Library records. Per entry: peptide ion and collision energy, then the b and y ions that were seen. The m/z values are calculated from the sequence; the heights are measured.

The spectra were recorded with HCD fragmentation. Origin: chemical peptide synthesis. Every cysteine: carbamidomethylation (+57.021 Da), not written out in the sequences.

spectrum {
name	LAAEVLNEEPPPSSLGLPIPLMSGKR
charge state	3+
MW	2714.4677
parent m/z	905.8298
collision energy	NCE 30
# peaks
175.119[6] "y1"
185.128[11] "b2"
256.166[9] "b3"
360.235[2] "y3"
385.208[16] "b4"
394.726[18] "y7²⁺"
447.267[4] "y4"
451.268[1] "y8²⁺"
484.277[18] "b5"
499.794[7] "y9²⁺"
556.336[1] "y10²⁺"
578.308[4] "y5"
597.361[9] "b6"
691.392[2] "y6"
711.404[2] "b7"
776.948[5] "y15²⁺"
788.445[47] "y7"
825.474[30] "y16²⁺"
840.446[6] "b8"
874.000[100] "y17²⁺"
901.529[4] "y8"
938.522[5] "y18²⁺"
969.489[11] "b9"
998.582[83] "y9"
1003.043[2] "y19²⁺"
1060.064[6] "y20²⁺"
1066.542[3] "b10"
1111.666[4] "y10"
1116.606[6] "y21²⁺"
1166.141[2] "y22²⁺"
1168.687[17] "y11"
1281.771[3] "y12"
1368.803[2] "y13"
1552.888[4] "y15"
1649.941[2] "y16"
1746.994[2] "y17"
}

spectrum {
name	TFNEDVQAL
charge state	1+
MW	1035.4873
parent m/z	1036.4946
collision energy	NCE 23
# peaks
331.198[15] "y3"
492.209[13] "b4"
607.236[32] "b5"
706.304[66] "b6"
788.378[11] "y7"
834.363[75] "b7"
905.400[100] "b8"
}

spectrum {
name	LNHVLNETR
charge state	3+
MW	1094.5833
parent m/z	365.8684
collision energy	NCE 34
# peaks
175.119[78] "y1"
228.134[4] "b2"
276.167[95] "y2"
365.193[100] "b3"
405.209[47] "y3"
434.735[9] "y7²⁺"
464.262[30] "b4"
519.252[63] "y4"
577.346[9] "b5"
632.336[43] "y5"
731.405[36] "y6"
}